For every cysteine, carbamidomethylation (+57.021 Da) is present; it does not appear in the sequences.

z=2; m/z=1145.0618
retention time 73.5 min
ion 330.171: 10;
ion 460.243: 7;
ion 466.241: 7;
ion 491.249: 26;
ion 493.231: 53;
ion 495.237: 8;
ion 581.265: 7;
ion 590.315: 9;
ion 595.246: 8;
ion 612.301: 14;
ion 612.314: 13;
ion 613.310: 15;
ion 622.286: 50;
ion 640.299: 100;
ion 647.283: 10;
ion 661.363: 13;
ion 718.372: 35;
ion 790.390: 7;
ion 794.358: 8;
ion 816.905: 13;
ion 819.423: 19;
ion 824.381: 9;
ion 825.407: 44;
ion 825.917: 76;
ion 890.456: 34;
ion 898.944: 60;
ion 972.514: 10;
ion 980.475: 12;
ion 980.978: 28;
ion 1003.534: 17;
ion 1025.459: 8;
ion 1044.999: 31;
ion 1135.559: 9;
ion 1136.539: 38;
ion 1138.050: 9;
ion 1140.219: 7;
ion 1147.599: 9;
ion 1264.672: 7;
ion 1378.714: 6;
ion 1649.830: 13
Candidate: SIEYFPSSNNFLATGAVDGTAK [99%]
PTMs: none; Elemental formula: C102H153N25O35; Mass error: +5.7 ppm; Cleavages seen: 14 of 21; Residues the ladder does not order: S1-I2, P6-S7, N10-F11, D18-K22
Ion assignments: 491.25 (y5), 590.32 (y6), 661.36 (y7), 718.37 (y8), 819.42 (y9), 890.46 (y10), 1003.53 (y11), 1264.67 (y13), 1378.71 (y14), 1649.83 (y17), 825.41 (y17 2+), 898.94 (y18 2+), 980.48 (y19 2+), 1045.00 (y20 2+), 330.17 (b3), 493.23 (b4), 640.30 (b5), 824.38 (b7), 1025.46 (b9), 816.91 (y17-NH3 2+), 622.29 (b5-H2O), 612.30 (a5), 1136.54 (precursor-NH3 2+), 647.28 (internal PSSNNF), 980.98 (y19 2+ 13C)

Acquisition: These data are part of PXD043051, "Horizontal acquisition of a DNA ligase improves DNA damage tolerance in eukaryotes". The biological material was derived from Adineta vaga. Sample details: material: whole animal soluble protein extract. The proteins underwent trypsin digestion. For these measurements the instrument was timsTOF Pro.